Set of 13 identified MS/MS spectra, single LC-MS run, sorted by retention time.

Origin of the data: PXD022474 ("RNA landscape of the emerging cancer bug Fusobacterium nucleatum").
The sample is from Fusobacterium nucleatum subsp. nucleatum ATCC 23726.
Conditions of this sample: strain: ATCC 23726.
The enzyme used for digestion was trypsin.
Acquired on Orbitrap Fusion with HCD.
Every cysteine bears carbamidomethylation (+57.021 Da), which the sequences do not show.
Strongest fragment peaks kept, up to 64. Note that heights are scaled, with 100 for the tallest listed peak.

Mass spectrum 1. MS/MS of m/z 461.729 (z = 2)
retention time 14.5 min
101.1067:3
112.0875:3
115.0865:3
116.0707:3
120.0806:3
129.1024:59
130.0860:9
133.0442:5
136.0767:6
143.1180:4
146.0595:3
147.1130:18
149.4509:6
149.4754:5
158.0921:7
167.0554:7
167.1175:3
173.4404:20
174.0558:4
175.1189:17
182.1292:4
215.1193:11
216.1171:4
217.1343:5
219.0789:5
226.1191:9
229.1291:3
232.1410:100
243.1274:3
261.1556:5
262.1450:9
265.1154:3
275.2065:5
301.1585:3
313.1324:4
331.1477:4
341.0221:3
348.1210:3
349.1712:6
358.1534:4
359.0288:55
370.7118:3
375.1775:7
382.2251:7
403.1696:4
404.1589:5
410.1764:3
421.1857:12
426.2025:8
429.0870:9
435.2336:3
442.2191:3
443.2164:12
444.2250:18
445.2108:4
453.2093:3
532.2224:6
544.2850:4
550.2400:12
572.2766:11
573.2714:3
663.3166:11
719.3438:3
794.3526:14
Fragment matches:
147.1130 y1 +K
261.1556 y2 +N
421.1857 y3 +C
663.3166 y5 +IE
794.3526 y6 +M
129.1024 y1-H2O
130.0860 y1-NH3
404.1589 y3-NH3
532.2224 y4-H2O
243.1274 b4-NH3++
101.1067 a1
453.2093 prec-NH3++
133.0442 C(cam) immonium
Peptide call: KMIECNK
Estimated probability: 0.90

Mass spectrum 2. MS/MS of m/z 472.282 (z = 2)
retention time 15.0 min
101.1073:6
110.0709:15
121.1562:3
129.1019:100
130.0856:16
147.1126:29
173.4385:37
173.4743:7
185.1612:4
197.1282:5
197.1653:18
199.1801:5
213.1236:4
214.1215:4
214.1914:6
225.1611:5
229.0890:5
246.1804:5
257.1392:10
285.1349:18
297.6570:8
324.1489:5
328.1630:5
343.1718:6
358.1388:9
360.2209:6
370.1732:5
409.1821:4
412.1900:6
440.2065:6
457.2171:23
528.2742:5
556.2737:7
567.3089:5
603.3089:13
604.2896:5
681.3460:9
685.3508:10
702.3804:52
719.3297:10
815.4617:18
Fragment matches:
147.1126 y1 +K
246.1804 y2 +V
360.2209 y3 +N
603.3089 y5 +EN
702.3804 y6 +V
815.4617 y7 +I
129.1019 y1-H2O
130.0856 y1-NH3
685.3508 y6-NH3
225.1611 b2-NH3
567.3089 b5-NH3
101.1073 a1
214.1914 a2
328.1630 int(NNV)
Peptide call: KIVENNVK
Estimated probability: 0.99

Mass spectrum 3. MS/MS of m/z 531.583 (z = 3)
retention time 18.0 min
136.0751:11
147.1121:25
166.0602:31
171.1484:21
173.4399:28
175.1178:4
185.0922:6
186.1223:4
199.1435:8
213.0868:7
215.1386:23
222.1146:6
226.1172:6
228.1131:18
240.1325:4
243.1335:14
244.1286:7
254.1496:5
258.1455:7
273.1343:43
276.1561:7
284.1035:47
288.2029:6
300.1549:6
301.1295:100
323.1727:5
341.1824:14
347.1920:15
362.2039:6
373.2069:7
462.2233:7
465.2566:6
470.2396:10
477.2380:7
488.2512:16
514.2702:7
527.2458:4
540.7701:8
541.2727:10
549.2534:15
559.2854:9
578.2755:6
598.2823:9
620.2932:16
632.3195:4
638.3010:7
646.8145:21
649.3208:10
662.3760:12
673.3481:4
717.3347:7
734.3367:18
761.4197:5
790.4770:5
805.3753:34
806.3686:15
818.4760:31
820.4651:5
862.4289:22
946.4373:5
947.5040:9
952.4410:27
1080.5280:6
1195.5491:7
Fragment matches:
147.1121 y1 +K
276.1561 y2 +E
347.1920 y3 +A
462.2233 y4 +D
549.2534 y5 +S
620.2932 y6 +A
734.3367 y7 +N
805.3753 y8 +A
952.4410 y9 +F
1080.5280 y10 +K
540.7701 y10++
1195.5491 y11 +D
598.2823 y11++
646.8145 y12++ +P
301.1295 b2 +YH
258.1455 y2-H2O
638.3010 y12-NH3++
273.1343 a2
185.0922 int(PD-CO)
213.0868 int(PD)
244.1286 int(DK)
341.1824 int(PDK)
488.2512 int(PDKF)
559.2854 int(PDKFA)
136.0751 Y immonium
541.2727 y10++ 13C
Peptide call: YHPDKFANASDAEK
Estimated probability: 0.99

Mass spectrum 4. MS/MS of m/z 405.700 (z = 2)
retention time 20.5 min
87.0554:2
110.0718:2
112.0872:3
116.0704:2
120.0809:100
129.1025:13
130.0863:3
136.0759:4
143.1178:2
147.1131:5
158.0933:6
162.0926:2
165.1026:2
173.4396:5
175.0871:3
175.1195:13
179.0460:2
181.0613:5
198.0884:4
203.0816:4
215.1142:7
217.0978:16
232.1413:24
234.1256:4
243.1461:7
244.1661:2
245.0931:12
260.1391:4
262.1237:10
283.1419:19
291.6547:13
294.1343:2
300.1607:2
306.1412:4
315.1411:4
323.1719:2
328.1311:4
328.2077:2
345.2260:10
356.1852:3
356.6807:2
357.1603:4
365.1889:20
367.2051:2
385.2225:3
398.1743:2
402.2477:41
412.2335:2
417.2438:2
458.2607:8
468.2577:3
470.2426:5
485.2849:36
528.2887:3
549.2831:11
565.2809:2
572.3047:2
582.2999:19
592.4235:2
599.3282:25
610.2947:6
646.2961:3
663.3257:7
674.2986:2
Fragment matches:
175.1195 y1 +R
232.1413 y2 +G
345.2260 y3 +L
402.2477 y4 +G
549.2831 y5 +M(ox)
663.3257 y6 +N
158.0933 y1-NH3
215.1142 y2-NH3
385.2225 y4-NH3
485.2849 y5-CH4SO
599.3282 y6-CH4SO
646.2961 y6-NH3
245.0931 b2-NH3
234.1256 a2
87.0554 N immonium
112.0872 R-NH3 immonium
120.0809 F immonium
Peptide call: FNM(ox)GLGR
Estimated probability: 0.99

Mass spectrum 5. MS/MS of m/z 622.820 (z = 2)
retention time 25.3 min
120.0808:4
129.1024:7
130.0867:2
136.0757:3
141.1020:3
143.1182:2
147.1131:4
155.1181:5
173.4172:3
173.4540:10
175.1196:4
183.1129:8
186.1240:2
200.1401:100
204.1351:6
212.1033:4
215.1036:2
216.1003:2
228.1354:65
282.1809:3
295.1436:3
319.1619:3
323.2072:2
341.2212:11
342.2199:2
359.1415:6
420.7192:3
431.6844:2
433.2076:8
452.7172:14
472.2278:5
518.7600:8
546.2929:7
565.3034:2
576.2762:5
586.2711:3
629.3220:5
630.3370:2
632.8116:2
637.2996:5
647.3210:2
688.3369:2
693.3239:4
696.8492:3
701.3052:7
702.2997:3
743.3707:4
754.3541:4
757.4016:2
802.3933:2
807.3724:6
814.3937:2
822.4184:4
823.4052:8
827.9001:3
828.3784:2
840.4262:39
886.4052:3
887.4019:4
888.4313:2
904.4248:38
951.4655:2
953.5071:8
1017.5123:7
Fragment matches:
147.1131 y1 +K
204.1351 y2 +G
319.1619 y3 +D
433.2076 y4 +N
546.2929 y5 +L
693.3239 y6 +M(ox)
807.3724 y7 +N
904.4248 y8 +P
452.7172 y8++
1017.5123 y9 +I
228.1354 b2 +NI
341.2212 b3 +I
129.1024 y1-H2O
130.0867 y1-NH3
186.1240 y2-H2O
743.3707 y7-CH4SO
840.4262 y8-CH4SO
886.4052 y8-H2O
887.4019 y8-NH3
420.7192 y8-CH4SO++
953.5071 y9-CH4SO
323.2072 b3-H2O
200.1401 a2
212.1033 int(PN)
359.1415 int(PNM(ox))
472.2278 int(IPNM(ox))
586.2711 int(PNM(ox)LN)
Peptide call: NIIPNM(ox)LNDGK
Estimated probability: 0.99

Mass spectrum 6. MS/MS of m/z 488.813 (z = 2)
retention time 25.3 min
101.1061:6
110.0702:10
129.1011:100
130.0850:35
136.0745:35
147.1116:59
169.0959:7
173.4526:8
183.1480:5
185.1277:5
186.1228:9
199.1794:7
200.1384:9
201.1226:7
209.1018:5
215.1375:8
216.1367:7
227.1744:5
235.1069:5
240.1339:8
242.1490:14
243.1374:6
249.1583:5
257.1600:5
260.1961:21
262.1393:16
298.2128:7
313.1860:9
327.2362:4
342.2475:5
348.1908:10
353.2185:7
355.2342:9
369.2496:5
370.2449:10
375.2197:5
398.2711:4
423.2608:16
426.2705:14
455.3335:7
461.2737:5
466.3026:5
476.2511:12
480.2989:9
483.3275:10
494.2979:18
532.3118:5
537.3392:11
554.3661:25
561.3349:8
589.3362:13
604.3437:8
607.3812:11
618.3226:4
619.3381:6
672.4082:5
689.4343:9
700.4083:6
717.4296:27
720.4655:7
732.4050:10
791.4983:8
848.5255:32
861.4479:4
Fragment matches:
147.1116 y1 +K
260.1961 y2 +I
423.2608 y3 +Y
494.2979 y4 +A
607.3812 y5 +I
720.4655 y6 +L
791.4983 y7 +A
848.5255 y8 +G
186.1228 b2 +KG
257.1600 b3 +A
370.2449 b4 +L
483.3275 b5 +I
554.3661 b6 +A
717.4296 b7 +Y
129.1011 y1-H2O
130.0850 y1-NH3
169.0959 b2-NH3
240.1339 b3-NH3
353.2185 b4-NH3
466.3026 b5-NH3
537.3392 b6-NH3
700.4083 b7-NH3
101.1061 a1
342.2475 a4
455.3335 a5
689.4343 a7
480.2989 prec-NH3++
185.1277 int(AL)
199.1794 int(LI-CO)
227.1744 int(LI)
235.1069 int(AY)
242.1490 int(GAL)
298.2128 int(ALI)
348.1908 int(IAY)
355.2342 int(GALI)
369.2496 int(ALIA)
461.2737 int(LIAY)
136.0745 Y immonium
Peptide call: KGALIAYIK
Estimated probability: 0.99

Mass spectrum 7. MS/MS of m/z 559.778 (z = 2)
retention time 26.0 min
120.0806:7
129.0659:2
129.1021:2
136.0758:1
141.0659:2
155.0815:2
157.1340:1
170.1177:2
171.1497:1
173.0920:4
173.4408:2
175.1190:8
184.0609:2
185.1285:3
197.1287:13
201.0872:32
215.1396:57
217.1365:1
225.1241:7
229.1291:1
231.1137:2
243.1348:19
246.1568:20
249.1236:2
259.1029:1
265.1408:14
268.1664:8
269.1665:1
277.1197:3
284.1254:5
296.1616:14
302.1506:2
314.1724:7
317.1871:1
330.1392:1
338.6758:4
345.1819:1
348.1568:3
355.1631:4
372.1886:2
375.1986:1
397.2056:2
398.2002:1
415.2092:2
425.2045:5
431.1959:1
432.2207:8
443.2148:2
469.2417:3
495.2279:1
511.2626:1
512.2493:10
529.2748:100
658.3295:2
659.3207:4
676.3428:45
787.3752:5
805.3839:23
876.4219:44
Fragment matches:
175.1190 y1 +R
246.1568 y2 +A
375.1986 y3 +E
432.2207 y4 +G
529.2748 y5 +P
265.1408 y5++
676.3428 y6 +F
338.6758 y6++
805.3839 y7 +E
876.4219 y8 +A
243.1348 b2 +EL
314.1724 b3 +A
443.2148 b4 +E
229.1291 y2-NH3
511.2626 y5-H2O
512.2493 y5-NH3
658.3295 y6-H2O
659.3207 y6-NH3
787.3752 y7-H2O
225.1241 b2-H2O
296.1616 b3-H2O
425.2045 b4-H2O
215.1396 a2
155.0815 int(PG)
157.1340 int(LA-CO)
173.0920 int(AE-CO)
185.1285 int(LA)
201.0872 int(AE)
249.1236 int(EF-CO)
277.1197 int(EF)
284.1254 int(PGE)
302.1506 int(FPG)
348.1568 int(AEF)
355.1631 int(PGEA)
431.1959 int(EFPG)
120.0806 F immonium
Peptide call: ELAEFPGEAR
Estimated probability: 0.99

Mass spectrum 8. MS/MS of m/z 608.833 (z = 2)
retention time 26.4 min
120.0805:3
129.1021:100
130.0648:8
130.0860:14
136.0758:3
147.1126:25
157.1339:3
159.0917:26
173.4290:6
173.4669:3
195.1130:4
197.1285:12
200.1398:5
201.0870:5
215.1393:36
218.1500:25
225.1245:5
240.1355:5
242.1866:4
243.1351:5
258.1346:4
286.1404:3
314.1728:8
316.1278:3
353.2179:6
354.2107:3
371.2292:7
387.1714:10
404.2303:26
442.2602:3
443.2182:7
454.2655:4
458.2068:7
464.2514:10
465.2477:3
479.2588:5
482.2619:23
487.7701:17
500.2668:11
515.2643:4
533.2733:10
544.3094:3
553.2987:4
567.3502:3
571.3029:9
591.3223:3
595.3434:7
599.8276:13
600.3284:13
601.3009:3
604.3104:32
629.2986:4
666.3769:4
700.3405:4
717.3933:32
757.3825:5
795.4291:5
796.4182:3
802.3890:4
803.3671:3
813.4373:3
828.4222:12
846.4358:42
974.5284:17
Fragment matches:
147.1126 y1 +K
218.1500 y2 +A
404.2303 y3 +W
533.2733 y4 +E
604.3104 y5 +A
717.3933 y6 +I
846.4358 y7 +E
974.5284 y8 +K
487.7701 y8++
544.3094 y9++ +L
243.1351 b2 +EL
371.2292 b3 +K
500.2668 b4 +E
813.4373 b7 +IAE
129.1021 y1-H2O
130.0860 y1-NH3
200.1398 y2-H2O
515.2643 y4-H2O
828.4222 y7-H2O
479.2588 y8-NH3++
225.1245 b2-H2O
353.2179 b3-H2O
482.2619 b4-H2O
595.3434 b5-H2O
666.3769 b6-H2O
795.4291 b7-H2O
796.4182 b7-NH3
215.1393 a2
599.8276 prec-H2O++
201.0870 int(AE)
242.1866 int(LK)
314.1728 int(EIA)
316.1278 int(EW)
458.2068 int(AEWA)
159.0917 W immonium
600.3284 prec-H2O++ 13C
Peptide call: ELKEIAEWAK
Estimated probability: 0.99

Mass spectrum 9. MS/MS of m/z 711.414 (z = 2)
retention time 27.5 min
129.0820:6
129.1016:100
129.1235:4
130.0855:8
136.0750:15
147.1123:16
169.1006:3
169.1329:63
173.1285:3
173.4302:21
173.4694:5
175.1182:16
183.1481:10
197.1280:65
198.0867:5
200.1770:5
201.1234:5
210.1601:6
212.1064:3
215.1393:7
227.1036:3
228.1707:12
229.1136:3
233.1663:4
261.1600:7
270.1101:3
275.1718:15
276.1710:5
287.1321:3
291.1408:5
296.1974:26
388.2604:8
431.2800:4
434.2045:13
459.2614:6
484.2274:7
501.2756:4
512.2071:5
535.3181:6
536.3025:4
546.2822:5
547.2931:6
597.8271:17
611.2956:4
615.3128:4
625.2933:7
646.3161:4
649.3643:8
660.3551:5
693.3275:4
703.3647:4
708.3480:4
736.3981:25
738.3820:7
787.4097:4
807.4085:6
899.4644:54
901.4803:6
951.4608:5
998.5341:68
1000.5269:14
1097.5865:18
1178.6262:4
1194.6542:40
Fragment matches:
147.1123 y1 +K
275.1718 y3 +GA
388.2604 y4 +I
535.3181 y5 +F
649.3643 y6 +N
736.3981 y7 +S
899.4644 y8 +Y
998.5341 y9 +V
1097.5865 y10 +V
1194.6542 y11 +P
597.8271 y11++
228.1707 b2 +KV
129.1016 y1-H2O
130.0855 y1-NH3
201.1234 y2-NH3
210.1601 b2-H2O
200.1770 a2
296.1974 int(VPV)
459.2614 int(PVVY)
136.0750 Y immonium
Peptide call: KVPVVYSNFIGAK
Estimated probability: 0.99

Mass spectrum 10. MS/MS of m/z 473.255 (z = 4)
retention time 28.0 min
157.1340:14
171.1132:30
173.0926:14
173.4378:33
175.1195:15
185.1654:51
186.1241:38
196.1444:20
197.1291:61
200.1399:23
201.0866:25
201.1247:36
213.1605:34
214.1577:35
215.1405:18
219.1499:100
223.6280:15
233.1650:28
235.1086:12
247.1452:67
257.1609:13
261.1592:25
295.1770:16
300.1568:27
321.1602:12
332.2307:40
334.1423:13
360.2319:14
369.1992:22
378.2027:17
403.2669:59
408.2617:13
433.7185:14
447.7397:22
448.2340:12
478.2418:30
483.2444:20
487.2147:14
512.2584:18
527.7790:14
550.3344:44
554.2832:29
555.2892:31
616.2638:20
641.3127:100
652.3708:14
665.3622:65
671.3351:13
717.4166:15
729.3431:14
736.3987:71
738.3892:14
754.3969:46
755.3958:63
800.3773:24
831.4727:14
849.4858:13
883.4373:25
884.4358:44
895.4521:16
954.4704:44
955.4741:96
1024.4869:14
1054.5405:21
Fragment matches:
332.2307 y3 +GKK
403.2669 y4 +A
550.3344 y5 +F
665.3622 y6 +D
736.3987 y7 +A
849.4858 y8 +L
831.4727 y8-H2O
295.1770 b3-H2O
408.2617 b4-H2O
652.3708 b6-NH3
895.4521 b9-NH3
447.7397 b9-H2O++
448.2340 b9-NH3++
1024.4869 b10-NH3
512.2584 b10-H2O++
214.1577 a2
257.1609 int(AGK)
300.1568 int(LAD)
334.1423 int(ADF)
Peptide call: QIALKDAGDELADFAGKK
Estimated probability: 0.90

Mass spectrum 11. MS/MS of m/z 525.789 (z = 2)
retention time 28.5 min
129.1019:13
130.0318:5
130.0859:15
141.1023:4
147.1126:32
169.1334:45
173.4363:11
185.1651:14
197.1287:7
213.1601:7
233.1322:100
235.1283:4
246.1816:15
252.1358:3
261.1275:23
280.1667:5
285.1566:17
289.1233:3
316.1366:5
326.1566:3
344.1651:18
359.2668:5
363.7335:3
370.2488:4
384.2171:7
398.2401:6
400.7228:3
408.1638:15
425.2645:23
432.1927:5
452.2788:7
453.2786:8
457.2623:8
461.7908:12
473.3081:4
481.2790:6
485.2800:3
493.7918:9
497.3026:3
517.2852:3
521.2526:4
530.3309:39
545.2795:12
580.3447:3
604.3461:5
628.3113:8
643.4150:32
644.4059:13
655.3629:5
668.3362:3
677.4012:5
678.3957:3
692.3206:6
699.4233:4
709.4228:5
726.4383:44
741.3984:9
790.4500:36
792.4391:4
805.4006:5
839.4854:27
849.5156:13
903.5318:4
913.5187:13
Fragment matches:
147.1126 y1 +K
246.1816 y2 +V
359.2668 y3 +L
473.3081 y4 +N
530.3309 y5 +G
643.4150 y6 +I
790.4500 y7 +M(ox)
903.5318 y8 +I
452.2788 y8++
261.1275 b2 +M(ox)I
408.1638 b3 +M(ox)
521.2526 b4 +I
692.3206 b6 +GN
805.4006 b7 +L
129.1019 y1-H2O
130.0859 y1-NH3
197.1287 b2-CH4SO
344.1651 b3-CH4SO
628.3113 b6-CH4SO
741.3984 b7-CH4SO
233.1322 a2
493.7918 prec-CH4SO++
185.1651 int(LV-CO)
213.1601 int(LV)
285.1566 int(IGN)
398.2401 int(IGNL)
432.1927 int(M(ox)IGN)
Peptide call: M(ox)IM(ox)IGNLVK
Estimated probability: 0.99

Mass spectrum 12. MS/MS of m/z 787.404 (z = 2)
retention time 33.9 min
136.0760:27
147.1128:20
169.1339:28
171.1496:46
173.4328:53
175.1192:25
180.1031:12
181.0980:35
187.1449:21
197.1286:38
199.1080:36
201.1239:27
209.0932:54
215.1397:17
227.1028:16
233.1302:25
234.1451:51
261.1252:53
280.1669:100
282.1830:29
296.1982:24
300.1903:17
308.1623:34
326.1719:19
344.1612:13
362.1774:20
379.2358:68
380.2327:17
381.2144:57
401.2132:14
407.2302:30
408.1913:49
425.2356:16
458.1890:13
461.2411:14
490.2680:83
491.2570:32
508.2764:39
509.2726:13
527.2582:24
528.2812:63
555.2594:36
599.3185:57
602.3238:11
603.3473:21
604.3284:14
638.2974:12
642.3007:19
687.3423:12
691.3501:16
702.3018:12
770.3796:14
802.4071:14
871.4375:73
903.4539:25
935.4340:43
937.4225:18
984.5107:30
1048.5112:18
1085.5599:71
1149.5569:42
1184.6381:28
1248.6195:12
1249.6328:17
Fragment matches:
147.1128 y1 +K
234.1451 y2 +S
381.2144 y3 +F
528.2812 y4 +F
691.3501 y5 +Y
935.4340 y7 +M(ox)P
1048.5112 y8 +I
1149.5569 y9 +T
1248.6195 y10 +V
227.1028 b2 +EP
326.1719 b3 +V
425.2356 b4 +V
770.3796 y6-H2O
871.4375 y7-CH4SO
1085.5599 y9-CH4SO
1184.6381 y10-CH4SO
209.0932 b2-H2O
308.1623 b3-H2O
407.2302 b4-H2O
508.2764 b5-H2O
199.1080 a2
282.1830 int(VVT-H2O)
296.1982 int(PVV)
300.1903 int(VVT)
344.1612 int(TIM(ox)-H2O)
362.1774 int(TIM(ox))
408.1913 int(PYF)
461.2411 int(VTIM(ox))
555.2594 int(PYFF)
136.0760 Y immonium
1249.6328 y10 13C
Peptide call: EPVVTIM(ox)PYFFSK
Estimated probability: 0.99

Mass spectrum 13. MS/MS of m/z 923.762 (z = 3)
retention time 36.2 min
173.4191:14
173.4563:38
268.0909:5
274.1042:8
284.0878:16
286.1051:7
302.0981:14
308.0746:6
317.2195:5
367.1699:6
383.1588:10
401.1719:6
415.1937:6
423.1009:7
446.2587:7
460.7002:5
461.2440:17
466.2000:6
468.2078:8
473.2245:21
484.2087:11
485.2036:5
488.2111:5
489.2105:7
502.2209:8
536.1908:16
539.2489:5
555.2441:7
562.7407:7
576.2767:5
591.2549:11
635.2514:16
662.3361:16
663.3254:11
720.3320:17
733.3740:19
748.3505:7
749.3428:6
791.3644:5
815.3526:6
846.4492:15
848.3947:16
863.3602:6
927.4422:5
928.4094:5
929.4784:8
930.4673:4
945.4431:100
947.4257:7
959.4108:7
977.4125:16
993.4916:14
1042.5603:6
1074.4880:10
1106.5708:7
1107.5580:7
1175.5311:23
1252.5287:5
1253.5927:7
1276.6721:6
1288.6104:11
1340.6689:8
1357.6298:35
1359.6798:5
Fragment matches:
461.2440 y5
576.2767 y6 +D
720.3320 y8 +GS
791.3644 y9 +A
848.3947 y10 +G
945.4431 y11 +P
473.2245 y11++
1074.4880 y12 +E
1175.5311 y13 +T
1288.6104 y14 +L
947.4257 y20++
308.0746 b2 +M(ox)C
423.1009 b3 +D
536.1908 b4 +L
635.2514 b5 +V
748.3505 b6 +L
927.4422 y11-H2O
928.4094 y11-NH3
274.1042 int(SDA)
485.2036 int(PGAGSD)
Peptide call: M(ox)CDLVLAGGLGAFCLTEPGAGSDASAGR
Estimated probability: 0.99